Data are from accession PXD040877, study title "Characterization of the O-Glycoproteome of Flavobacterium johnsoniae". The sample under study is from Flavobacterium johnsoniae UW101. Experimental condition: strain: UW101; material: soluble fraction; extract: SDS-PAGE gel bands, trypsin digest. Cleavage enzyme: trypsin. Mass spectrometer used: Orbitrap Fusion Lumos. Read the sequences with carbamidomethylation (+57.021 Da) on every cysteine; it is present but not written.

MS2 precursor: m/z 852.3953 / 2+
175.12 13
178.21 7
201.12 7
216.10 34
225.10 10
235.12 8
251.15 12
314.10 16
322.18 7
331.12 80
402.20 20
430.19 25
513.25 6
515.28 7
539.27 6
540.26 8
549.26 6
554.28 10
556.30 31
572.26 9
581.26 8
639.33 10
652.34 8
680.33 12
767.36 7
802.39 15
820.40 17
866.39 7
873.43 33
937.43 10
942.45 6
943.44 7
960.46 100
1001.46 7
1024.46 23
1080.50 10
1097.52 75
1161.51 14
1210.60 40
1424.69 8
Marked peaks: {"y1": 175.12, "y2": 322.18, "y4": 556.30, "y6": 866.39, "y7": 937.43, "y8": 1024.46, "y9": 1161.51, "y9(2+)": 581.26, "b2": 216.10, "b3": 331.12, "b4": 430.19, "b6": 680.33, "b7": 767.36, "b9": 1001.46, "y4-NH3": 539.27, "y5-CH4SO": 639.33, "y6-CH4SO": 802.39, "y7-CH4SO": 873.43, "y8-CH4SO": 960.46, "y9-CH4SO": 1097.52, "y9-CH4SO(2+)": 549.26, "y9-H2O(2+)": 572.26, "y10-CH4SO": 1210.60, "y12-CH4SO": 1424.69, "b3-NH3": 314.10, "b8-H2O": 820.40, "a4": 402.20, "a6": 652.34, "internal-HS": 225.10, "internal-PH": 235.12, "internal-LH": 251.15}
Sequences that fit: {"SQDVLHSAYM(+15.99)PHFR": "confident"}
Modified residues: oxidation on M10 | Formula: C75H110N22O22S | Calculated mass: 1702.7886 Da | Mass error: -7.3 ppm | Matched intensity: 91% | Backbone bonds with an ion: 11 of 13 | From protein: cytochrome-c oxidase (Fjoh_1640, A5FJE3) | Location: 235-248 | Protein's organism: Flavobacterium johnsoniae